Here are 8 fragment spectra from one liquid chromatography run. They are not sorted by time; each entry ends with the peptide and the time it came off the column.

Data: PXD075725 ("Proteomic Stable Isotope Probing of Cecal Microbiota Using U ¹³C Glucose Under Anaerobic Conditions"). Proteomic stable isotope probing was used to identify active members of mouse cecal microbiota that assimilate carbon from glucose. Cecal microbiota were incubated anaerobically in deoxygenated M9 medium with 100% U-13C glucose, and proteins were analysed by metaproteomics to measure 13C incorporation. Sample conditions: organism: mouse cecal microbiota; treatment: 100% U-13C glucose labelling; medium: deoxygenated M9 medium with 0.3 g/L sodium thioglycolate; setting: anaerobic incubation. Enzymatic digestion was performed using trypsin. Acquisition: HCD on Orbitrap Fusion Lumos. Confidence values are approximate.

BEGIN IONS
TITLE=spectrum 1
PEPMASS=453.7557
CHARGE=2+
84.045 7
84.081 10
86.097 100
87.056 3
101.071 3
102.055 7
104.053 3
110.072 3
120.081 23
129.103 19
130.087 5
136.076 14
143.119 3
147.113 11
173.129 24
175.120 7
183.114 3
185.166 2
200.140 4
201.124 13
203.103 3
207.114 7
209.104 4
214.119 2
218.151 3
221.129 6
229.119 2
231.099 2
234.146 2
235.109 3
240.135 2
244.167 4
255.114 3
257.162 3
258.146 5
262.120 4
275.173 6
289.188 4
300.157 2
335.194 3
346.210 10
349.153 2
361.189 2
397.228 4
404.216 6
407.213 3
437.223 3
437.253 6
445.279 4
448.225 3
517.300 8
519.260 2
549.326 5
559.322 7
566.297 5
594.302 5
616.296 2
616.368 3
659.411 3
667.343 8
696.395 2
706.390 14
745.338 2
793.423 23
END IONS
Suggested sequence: ISFNVAQK [0.99]
Assignments:
- Imm-Q-NH3, 84.045
- Imm-K-NH3, 84.081
- Imm-L/I, 86.097
- Imm-N, 87.056
- Imm-Q, 101.071
- Imm-F, 120.081
- y1-H2O+, 129.103
- y1-NH3+, 130.087
- y1+, 147.113
- a2+, 173.129
- b2-H2O+, 183.114
- b2+, 201.124
- internal SF-CO, 207.114
- internal NV, 214.119
- internal SF, 235.109
- y2-H2O+, 257.162
- y2-NH3+, 258.146
- internal FN, 262.120
- y2+, 275.173
- y3+, 346.210
- internal SFN, 349.153
- internal FNV, 361.189
- y4+, 445.279
- internal SFNV, 448.225
- y5+, 559.322
- y6+, 706.390
- y7+, 793.423
Eluted at 22.0 min

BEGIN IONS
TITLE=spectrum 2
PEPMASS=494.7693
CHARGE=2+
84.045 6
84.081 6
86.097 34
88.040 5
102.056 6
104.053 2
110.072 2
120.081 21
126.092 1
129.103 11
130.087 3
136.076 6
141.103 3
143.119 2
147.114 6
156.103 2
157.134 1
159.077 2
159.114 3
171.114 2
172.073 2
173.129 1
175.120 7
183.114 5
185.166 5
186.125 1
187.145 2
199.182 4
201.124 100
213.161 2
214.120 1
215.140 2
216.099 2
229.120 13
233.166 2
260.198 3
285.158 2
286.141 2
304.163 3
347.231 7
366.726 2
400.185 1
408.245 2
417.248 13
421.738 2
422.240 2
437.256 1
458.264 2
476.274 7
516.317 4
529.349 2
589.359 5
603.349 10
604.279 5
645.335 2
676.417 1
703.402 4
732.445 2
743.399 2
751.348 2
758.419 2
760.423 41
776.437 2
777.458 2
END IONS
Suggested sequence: DLGNIESLK [0.99]
Assignments:
- Imm-E-H2O, 84.045
- Imm-K-NH3, 84.081
- Imm-L/I, 86.097
- a1+, 88.040
- Imm-E, 102.056
- y1-H2O+, 129.103
- y1-NH3+, 130.087
- internal LG-CO, 143.119
- y1+, 147.114
- internal LG, 171.114
- internal GN, 172.073
- a2+, 201.124
- b2+, 229.120
- y2+, 260.198
- internal LGN, 285.158
- b3+, 286.141
- y3+, 347.231
- b4+, 400.185
- y8++, 437.256
- y4-H2O+, 458.264
- y4+, 476.274
- y5+, 589.359
- y6+, 703.402
- y7-NH3+, 743.399
- y7+, 760.423
Eluted at 35.7 min

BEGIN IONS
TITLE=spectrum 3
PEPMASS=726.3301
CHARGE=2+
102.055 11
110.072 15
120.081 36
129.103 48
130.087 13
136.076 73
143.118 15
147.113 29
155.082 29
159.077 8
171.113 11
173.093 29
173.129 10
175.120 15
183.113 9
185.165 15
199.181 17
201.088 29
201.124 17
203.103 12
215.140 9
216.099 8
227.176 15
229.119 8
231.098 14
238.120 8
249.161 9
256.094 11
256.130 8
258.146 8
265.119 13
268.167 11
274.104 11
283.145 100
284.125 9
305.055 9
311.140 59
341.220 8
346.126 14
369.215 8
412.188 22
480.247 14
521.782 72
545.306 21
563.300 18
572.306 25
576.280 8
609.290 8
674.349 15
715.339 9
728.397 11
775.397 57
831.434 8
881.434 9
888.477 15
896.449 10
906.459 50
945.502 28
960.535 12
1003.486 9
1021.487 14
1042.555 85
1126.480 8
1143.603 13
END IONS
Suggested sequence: AETEDPSLEGFEK [0.99]
Assignments:
- Imm-E, 102.055
- Imm-F, 120.081
- y1-H2O+, 129.103
- y1-NH3+, 130.087
- y1+, 147.113
- a2+, 173.093
- b2+, 201.088
- y2-H2O+, 258.146
- b3-H2O+, 284.125
- y4+, 480.247
- y5+, 609.290
- y8+, 906.459
- y9-H2O+, 1003.486
- y9+, 1021.487
Eluted at 32.6 min

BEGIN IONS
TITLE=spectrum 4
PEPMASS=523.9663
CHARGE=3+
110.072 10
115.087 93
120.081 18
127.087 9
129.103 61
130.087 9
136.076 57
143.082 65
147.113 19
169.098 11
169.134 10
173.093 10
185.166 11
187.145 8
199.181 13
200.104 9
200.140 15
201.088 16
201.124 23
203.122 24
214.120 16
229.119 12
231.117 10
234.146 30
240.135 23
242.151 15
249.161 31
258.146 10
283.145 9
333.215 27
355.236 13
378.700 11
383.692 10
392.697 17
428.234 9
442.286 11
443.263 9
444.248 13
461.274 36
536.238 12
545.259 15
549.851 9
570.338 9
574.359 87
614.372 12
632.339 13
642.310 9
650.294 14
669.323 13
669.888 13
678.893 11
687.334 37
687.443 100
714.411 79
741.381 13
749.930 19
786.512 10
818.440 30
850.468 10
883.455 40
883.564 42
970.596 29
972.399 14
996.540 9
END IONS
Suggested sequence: AAAEEKSPVILQVSK [0.99]
Assignments:
- a2+, 115.087
- y1-H2O+, 129.103
- y1-NH3+, 130.087
- b2+, 143.082
- y1+, 147.113
- internal AE-CO, 173.093
- internal AE, 201.088
- b3+, 214.120
- y2+, 234.146
- internal EK-H2O, 240.135
- internal LQ, 242.151
- internal EK, 258.146
- y3+, 333.215
- internal ILQ, 355.236
- b8-H2O++, 383.692
- b8++, 392.697
- y8++, 442.286
- y4-H2O+, 443.263
- y4-NH3+, 444.248
- y4+, 461.274
- y10++, 549.851
- y5+, 574.359
- y11++, 614.372
- b7-H2O+, 669.323
- y12-H2O++, 669.888
- y12++, 678.893
- b7+, 687.334
- y6+, 687.443
- y13++, 714.411
- y14++, 749.930
- y7+, 786.512
- b9+, 883.455
- y8+, 883.564
- y9+, 970.596
- b10+, 996.540
Eluted at 22.5 min

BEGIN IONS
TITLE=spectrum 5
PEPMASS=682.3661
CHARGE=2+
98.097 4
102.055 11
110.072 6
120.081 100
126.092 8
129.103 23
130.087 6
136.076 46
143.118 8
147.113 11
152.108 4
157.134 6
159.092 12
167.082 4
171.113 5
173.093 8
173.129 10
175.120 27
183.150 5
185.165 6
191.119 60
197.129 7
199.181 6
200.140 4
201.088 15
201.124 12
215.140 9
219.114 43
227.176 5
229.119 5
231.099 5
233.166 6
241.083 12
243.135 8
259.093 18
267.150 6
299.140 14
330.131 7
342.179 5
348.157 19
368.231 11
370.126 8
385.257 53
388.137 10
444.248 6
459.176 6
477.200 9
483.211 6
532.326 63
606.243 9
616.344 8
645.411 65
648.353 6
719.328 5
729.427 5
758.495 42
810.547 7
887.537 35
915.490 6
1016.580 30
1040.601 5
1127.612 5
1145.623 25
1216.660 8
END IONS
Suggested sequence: FAEEEILFPLR [0.99]
Assignments:
- Imm-E, 102.055
- Imm-F, 120.081
- internal AE-CO, 173.093
- y1+, 175.120
- a2+, 191.119
- internal IL-CO, 199.181
- internal AE, 201.088
- internal EI-CO, 215.140
- b2+, 219.114
- internal IL, 227.176
- internal EE-CO, 231.099
- internal EE-H2O, 241.083
- internal EI, 243.135
- internal EE, 259.093
- internal AEE, 330.131
- b3+, 348.157
- y3-NH3+, 368.231
- internal EEE-H2O, 370.126
- y3+, 385.257
- internal EEE, 388.137
- internal AEEE, 459.176
- b4+, 477.200
- y4+, 532.326
- b5+, 606.243
- y5+, 645.411
- b6+, 719.328
- y6+, 758.495
- y7+, 887.537
- y8+, 1016.580
- y9-H2O+, 1127.612
- y9+, 1145.623
- y10+, 1216.660
Eluted at 72.2 min

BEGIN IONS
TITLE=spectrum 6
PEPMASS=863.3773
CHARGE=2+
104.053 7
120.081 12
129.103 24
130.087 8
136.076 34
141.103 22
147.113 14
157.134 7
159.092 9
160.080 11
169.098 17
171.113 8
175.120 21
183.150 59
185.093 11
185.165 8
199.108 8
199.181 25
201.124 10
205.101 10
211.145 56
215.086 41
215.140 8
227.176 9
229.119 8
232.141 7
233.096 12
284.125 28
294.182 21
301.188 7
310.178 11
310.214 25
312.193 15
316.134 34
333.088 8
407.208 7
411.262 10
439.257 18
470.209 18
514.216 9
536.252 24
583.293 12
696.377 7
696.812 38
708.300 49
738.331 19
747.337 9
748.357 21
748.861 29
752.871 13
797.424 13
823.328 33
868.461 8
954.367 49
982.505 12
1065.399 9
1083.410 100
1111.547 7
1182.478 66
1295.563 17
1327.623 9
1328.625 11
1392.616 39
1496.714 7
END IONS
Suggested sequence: MTTPLVEMDGDEMTR [0.99]
Assignments:
- Imm-M, 104.053
- internal TP-CO, 171.113
- y1+, 175.120
- internal PL-CO, 183.150
- internal TP, 199.108
- internal VE-CO, 201.124
- a2+, 205.101
- internal PL, 211.145
- b2-H2O+, 215.086
- internal VE, 229.119
- b2+, 233.096
- internal TPL-H2O, 294.182
- internal PLV, 310.214
- internal TPL, 312.193
- b3-H2O+, 316.134
- y3+, 407.208
- internal TPLV, 411.262
- internal PLVE, 439.257
- y4+, 536.252
- y12++, 696.812
- y6+, 708.300
- y13-H2O++, 738.331
- y13++, 747.337
- y7+, 823.328
- y8+, 954.367
- y9-H2O+, 1065.399
- y9+, 1083.410
- y10+, 1182.478
- y11+, 1295.563
- y12+, 1392.616
Eluted at 50.4 min

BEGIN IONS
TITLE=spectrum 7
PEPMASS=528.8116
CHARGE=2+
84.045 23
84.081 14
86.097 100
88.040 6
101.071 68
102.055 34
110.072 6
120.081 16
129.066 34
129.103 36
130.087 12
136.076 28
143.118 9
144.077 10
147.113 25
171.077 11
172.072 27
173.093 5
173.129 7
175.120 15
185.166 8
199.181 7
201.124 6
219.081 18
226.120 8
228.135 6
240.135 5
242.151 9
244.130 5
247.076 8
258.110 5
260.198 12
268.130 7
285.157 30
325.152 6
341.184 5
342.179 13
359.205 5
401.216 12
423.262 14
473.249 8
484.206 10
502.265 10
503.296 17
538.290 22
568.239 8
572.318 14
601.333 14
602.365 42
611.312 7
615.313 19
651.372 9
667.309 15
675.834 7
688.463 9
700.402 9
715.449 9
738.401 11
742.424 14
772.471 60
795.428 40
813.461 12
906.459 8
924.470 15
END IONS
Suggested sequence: NGLGIVTVQR [0.99]
Assignments:
- Imm-Q-NH3, 84.045
- Imm-L/I, 86.097
- Imm-Q, 101.071
- a2+, 144.077
- b2+, 172.072
- y1+, 175.120
- internal GLG, 228.135
- b3-NH3+, 268.130
- b3+, 285.157
- b4-NH3+, 325.152
- b4+, 342.179
- y4+, 503.296
- y5+, 602.365
- y6+, 715.449
- y7+, 772.471
Another precursor seems to contribute: ISHDDVVEYDDKVVTPER, charge 4, m/z 529.76; its peaks: b2+ 201.124, y3+ 401.216, y4+ 502.265, b5+ 568.239, y5+ 601.333, b6+ 667.309, y6+ 700.402
Eluted at 27.6 min

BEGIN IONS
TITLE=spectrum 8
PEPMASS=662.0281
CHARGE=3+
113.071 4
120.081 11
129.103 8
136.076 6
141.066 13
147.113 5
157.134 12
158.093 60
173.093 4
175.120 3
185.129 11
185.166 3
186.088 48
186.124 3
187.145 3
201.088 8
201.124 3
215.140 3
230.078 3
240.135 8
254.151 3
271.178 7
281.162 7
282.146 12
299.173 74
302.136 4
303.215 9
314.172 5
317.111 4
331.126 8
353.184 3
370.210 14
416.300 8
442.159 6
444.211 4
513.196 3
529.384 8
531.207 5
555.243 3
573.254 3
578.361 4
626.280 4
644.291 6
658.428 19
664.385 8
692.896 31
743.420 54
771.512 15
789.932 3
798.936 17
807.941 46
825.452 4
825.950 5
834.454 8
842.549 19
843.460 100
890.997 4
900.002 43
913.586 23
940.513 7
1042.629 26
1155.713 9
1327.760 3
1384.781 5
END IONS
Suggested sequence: NALAETGGDIEAAIEIIRK [0.99]
Assignments:
- y1-H2O+, 129.103
- y1+, 147.113
- internal AL-CO, 157.134
- a2+, 158.093
- internal AE-CO, 173.093
- internal AL, 185.129
- b2+, 186.088
- internal AE, 201.088
- internal GGD, 230.078
- a3+, 271.178
- b3-H2O+, 281.162
- b3-NH3+, 282.146
- b3+, 299.173
- internal AET, 302.136
- y2+, 303.215
- internal LAE, 314.172
- internal TGGD, 331.126
- b4-NH3+, 353.184
- b4+, 370.210
- y3+, 416.300
- y4+, 529.384
- y10++, 578.361
- y5+, 658.428
- y12++, 664.385
- y13++, 692.896
- y14++, 743.420
- y6+, 771.512
- y15-H2O++, 798.936
- y15++, 807.941
- y16-H2O++, 834.454
- y7+, 842.549
- y16++, 843.460
- y17-H2O++, 890.997
- y17++, 900.002
- y8+, 913.586
- y9+, 1042.629
- y10+, 1155.713
- y12+, 1327.760
- y13+, 1384.781
Eluted at 74.7 min